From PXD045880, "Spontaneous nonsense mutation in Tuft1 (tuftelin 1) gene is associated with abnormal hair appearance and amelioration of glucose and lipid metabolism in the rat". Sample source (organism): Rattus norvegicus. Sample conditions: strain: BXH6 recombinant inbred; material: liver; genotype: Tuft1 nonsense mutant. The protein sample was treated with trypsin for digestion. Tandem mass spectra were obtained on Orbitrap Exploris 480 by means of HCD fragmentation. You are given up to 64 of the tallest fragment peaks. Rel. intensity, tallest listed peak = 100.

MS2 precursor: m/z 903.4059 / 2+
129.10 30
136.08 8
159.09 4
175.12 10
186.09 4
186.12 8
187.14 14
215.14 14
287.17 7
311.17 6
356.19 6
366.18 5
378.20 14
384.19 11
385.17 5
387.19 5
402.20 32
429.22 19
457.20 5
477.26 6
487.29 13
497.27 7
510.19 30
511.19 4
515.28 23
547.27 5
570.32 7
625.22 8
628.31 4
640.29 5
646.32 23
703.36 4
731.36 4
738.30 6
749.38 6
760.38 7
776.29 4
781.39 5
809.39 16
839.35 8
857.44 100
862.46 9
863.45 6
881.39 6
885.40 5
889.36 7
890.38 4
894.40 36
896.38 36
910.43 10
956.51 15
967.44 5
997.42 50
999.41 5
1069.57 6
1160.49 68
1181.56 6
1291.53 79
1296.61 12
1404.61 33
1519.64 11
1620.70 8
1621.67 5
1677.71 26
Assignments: 175.12 y1 +R; 510.19 y3 +C[+45.9877]W; 625.22 y4 +D; 738.30 y5 +L; 839.35 y6 +T; 896.38 y7 +G; 997.42 y8 +T; 1160.49 y9 +Y; 1291.53 y10 +M; 1404.61 y11 +I; 1519.64 y12 +D; 1677.71 y14 +GT; 186.12 b2 +KG; 287.17 b3 +T; 402.20 b4 +D; 515.28 b5 +I; 646.32 b6 +M; 809.39 b7 +Y; 910.43 b8 +T; 1296.61 b12; 384.19 b4-H2O; 385.17 b4-NH3; 497.27 b5-H2O; 628.31 b6-H2O; 640.29 b12-NH3++; 487.29 a5; 781.39 a7; 894.40 parent-H2O++; 187.14 int TL-CO; 215.14 int TL; 387.19 int GTDI; 136.08 immonium Y; 159.09 immonium W
Proposed sequence: KGTDIMYTGTLDC[+45.9877]WR - 99%
PTMs: methylthio (MMTS) blocking on C13; Elemental formula: C77H120N20O24S3; Theoretical neutral mass: 1804.7946 Da; Precursor error: +1.4 ppm; Share of listed intensity explained: 66%; Bonds covered: 13 of 14; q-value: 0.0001; Neutral mass: 1804.797 Da; Order taken from the database: C13-W14